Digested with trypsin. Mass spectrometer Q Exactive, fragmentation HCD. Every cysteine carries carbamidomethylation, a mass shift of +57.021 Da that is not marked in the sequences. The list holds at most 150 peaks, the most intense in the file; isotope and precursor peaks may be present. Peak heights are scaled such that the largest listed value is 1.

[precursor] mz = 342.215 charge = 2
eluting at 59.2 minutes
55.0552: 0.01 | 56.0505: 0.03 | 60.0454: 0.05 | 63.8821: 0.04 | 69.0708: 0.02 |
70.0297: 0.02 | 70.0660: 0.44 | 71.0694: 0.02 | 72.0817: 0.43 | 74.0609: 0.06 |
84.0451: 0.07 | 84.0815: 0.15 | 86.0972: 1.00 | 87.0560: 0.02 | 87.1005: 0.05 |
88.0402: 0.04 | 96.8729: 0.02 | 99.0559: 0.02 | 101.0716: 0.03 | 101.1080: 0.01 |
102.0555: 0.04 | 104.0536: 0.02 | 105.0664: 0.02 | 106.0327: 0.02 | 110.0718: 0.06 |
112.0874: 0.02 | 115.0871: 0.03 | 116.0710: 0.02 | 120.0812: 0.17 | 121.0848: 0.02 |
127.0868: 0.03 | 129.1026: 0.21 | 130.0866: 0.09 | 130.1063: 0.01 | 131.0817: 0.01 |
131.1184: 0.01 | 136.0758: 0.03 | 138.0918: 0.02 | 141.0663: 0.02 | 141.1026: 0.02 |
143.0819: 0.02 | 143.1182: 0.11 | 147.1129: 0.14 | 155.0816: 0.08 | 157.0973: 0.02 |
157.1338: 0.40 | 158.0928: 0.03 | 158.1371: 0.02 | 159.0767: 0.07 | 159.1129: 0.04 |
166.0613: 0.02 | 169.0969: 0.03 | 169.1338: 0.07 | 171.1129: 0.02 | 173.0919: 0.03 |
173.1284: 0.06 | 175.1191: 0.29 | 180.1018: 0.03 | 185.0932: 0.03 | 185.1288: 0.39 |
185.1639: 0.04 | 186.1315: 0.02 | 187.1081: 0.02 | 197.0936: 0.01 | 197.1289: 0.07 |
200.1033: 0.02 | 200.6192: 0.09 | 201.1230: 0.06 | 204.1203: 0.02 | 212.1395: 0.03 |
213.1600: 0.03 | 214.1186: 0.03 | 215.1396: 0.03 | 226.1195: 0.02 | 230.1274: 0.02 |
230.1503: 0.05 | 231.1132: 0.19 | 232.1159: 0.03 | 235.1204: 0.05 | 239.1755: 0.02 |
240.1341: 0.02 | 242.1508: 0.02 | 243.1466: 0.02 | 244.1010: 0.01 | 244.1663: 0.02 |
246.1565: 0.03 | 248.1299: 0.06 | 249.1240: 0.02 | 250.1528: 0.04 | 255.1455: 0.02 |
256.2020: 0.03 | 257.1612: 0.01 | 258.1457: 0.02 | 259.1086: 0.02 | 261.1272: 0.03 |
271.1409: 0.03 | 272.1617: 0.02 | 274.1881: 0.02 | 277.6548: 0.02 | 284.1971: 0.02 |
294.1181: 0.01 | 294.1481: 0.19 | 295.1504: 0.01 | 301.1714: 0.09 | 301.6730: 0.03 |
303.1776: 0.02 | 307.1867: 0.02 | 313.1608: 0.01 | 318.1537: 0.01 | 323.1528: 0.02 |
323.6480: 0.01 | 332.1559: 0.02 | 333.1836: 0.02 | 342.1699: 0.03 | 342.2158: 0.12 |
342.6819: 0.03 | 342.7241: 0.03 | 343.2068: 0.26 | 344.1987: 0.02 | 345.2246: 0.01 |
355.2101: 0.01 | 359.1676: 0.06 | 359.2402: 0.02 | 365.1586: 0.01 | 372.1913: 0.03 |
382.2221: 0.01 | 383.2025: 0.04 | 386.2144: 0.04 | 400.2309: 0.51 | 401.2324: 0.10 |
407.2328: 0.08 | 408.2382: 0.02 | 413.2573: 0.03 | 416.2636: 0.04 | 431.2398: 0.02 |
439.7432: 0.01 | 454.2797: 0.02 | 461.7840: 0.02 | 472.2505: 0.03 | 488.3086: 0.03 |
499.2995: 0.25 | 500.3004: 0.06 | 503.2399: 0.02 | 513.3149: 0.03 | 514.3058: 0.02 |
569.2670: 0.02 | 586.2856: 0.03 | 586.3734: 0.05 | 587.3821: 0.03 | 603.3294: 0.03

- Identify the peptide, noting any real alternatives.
  LAVPGAR [90%]

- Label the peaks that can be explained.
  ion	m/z
immonium L/I	86.0972
y4	400.2309
immonium P	70.0660
immonium V	72.0817
a2	157.1338
b2	185.1288
y1	175.1191
y5	499.2995
parent++	342.2158
AV-CO internal	143.1182
y4 iso1	401.2324
y4++	200.6192
PG internal	155.0816
VP internal	197.1289
VP-CO internal	169.1338
y5 iso1	500.3004
immonium L/I iso1	87.1005
y4-NH3	383.2025
y5++	250.1528
y2	246.1565
y1-NH3	158.0928
a3	256.2020
PG-CO internal	127.0868
a2 iso1	158.1371
b2 iso1	186.1315
AV internal	171.1129
PGA internal	226.1195
immonium R-NH3	112.0874
immonium P iso1	71.0694
y3	303.1776
b3	284.1971
y4-H2O	382.2221

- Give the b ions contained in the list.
  b2 and b3.

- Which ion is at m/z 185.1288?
  That's b2 at m/z 185.1288, in other words the first 2 residues (LA), charge 1+.

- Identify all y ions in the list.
  y1, y2, y3, y4 and y5.